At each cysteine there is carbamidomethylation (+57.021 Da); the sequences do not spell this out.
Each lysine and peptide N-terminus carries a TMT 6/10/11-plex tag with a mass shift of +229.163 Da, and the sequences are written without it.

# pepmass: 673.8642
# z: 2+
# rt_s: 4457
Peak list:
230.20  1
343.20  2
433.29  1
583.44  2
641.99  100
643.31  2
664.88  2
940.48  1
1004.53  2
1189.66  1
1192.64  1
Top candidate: ITCYM[Oxidation]GK (0.90)
Modified residues: oxidation on M5
Molecular formula: C53[13C]8H101N11[15N]2O16S2
Error: -0.1 ppm
Backbone bonds with an ion: 2 of 6
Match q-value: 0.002
Protein's organism: Mus musculus
Measured neutral mass: 1345.714 Da
Ions assigned:
- 433.29: y(2)
- 1004.53: y(6)
- 343.20: b(1)

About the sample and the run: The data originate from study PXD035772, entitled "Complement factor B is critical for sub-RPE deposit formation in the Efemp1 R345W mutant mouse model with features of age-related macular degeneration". Species of origin: Mus musculus. Proteins were digested with trypsin. Fragmentation: CID; instrument: Orbitrap Fusion Lumos. Low-resolution MS/MS; allow 0.5 m/z on fragment masses.